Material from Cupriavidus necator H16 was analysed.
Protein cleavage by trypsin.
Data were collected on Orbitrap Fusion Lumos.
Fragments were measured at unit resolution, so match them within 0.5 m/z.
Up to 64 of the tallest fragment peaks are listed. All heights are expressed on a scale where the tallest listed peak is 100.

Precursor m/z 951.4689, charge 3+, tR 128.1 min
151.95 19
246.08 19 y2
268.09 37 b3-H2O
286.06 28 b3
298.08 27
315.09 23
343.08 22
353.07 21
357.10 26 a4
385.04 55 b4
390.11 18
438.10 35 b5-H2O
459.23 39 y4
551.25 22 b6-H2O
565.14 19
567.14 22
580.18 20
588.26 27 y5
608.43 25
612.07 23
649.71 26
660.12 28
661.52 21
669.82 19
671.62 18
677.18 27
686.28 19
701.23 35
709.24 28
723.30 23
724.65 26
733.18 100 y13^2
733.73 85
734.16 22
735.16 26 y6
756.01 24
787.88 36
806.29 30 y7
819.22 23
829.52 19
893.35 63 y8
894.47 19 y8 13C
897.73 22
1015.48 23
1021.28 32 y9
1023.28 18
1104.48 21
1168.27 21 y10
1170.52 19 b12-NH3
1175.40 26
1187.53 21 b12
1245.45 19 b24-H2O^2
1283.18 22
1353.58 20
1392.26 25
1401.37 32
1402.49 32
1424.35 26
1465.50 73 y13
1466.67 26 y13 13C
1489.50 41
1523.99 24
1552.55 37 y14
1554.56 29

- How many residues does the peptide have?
  27 residues.

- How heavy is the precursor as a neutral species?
  In daltons, 2851.385, from (m/z − 1.00728) × 3.

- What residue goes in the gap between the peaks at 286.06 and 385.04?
  Gap 98.98: valine (V), residue mass 99.07.

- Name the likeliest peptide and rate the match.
  * ATLVALQTFGNALSPEAM(ox)QSAM(ox)ENVAR, probability 99%

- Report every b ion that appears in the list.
  b3, b4 and b12.

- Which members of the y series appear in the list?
  y2, y4, y5, y6, y7, y8, y9, y10, y13 and y14.

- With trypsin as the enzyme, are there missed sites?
  No.

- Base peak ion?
  At m/z 733.18: y13^2, corresponding to the last 13 residues (PEAMQSAMENVAR), charge 2+.